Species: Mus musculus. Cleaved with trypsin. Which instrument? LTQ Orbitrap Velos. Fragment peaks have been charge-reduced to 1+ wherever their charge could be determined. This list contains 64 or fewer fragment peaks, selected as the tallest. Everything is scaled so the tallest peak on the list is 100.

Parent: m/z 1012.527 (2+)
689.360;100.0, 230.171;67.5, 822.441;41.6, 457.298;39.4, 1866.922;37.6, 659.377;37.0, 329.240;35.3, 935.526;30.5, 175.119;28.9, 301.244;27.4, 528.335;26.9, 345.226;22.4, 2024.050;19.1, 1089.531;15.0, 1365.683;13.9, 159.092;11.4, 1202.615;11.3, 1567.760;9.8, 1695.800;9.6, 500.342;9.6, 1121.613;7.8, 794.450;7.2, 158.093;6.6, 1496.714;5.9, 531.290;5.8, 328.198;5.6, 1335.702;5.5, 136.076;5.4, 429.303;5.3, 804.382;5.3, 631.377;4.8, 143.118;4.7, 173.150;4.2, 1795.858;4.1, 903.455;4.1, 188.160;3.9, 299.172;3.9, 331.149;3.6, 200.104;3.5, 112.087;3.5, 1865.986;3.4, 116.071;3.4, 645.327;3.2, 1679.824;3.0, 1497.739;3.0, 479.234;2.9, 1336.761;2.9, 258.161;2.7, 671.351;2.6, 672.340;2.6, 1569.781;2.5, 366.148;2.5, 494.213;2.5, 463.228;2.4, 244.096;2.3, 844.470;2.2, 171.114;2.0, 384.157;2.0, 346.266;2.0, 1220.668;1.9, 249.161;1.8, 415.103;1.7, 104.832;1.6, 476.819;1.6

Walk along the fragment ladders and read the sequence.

Precursor m/z 1012.527, charge 2+, neutral mass 2023.039 Da.

Here is the y series, read from the C-terminus and starting from water plus a proton (19.018):
y1 175.119: +156.101 = R
y3 345.226: +170.107 = maybe A + V, or G + L/I; order not shown
y? 531.290: +186.064 = maybe W, or A + D, or E + G; order not shown
y? 689.360: +158.070 = maybe A + S, or G + T; order not shown
y? 804.382: +115.022 = D
y? 903.455: +99.073 = V
y? 1089.531: +186.076 = W
y? 1202.615: +113.084 = L/I
y? 1365.683: +163.068 = Y
y? 1496.714: +131.031 = M
y? 1567.760: +71.046 = A
Last y -> MH+ (whole peptide): 456.29 = maybe A + R, or L/I + N, or Q + V, after taking off the terminal +229.16; order not shown

Series: b; read from: N-terminus; start: a proton (1.007):
b1 329.240: +328.233 = V with the terminal +229.16
b2 457.298: +128.058 = Q
b3 528.335: +71.037 = A
b4 659.377: +131.042 = M
b5 822.441: +163.064 = Y
b6 935.526: +113.085 = L/I
b7 1121.613: +186.087 = W
b8 1220.668: +99.055 = V
b9 1335.702: +115.034 = D
b? 1679.824: +344.122 = an unresolved gap
How far from the last b ion to MH+ minus water? 326.21 = an unresolved gap

These singly charged ions give only part of the sequence: (+229.16)-VQAMYLWVD[gap 158.070][gap 186.064][gap 170.107]R. L is written for L/I.

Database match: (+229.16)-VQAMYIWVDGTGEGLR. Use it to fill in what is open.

The gap of 158.070 is GT, calculated 158.069.
The gap of 186.064 is GE, calculated 186.064.
The gap of 170.107 is GL, calculated 170.106.
The peptide's calculated mass is 2023.040 Da.

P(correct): 99%
Labelled peaks: 689.360 y7, 230.171 cleaved tag, 822.441 b5, 457.298 b2, 659.377 b4, 329.240 b1, 935.526 b6, 175.119 y1, 301.244 a1, 528.335 b3, 345.226 y3, 2024.050 precursor, 1089.531 y10, 1365.683 y12, 159.092 imm W, 1202.615 y11, 1567.760 y14, 500.342 a3, 1121.613 b7, 794.450 a5, 158.093 y1-NH3, 1496.714 y13, 531.290 y5, 328.198 y3-NH3, 1335.702 b9, 136.076 imm Y, 429.303 a2, 804.382 y8, 631.377 a4, 143.118 internal-GL-CO, 903.455 y9, 200.104 internal-QA, 112.087 imm R-NH3, 1679.824 b13, 479.234 internal-AMYI, 671.351 y7-H2O, 366.148 internal-AMY, 244.096 internal-GEG, 171.114 internal-GL, 1220.668 b8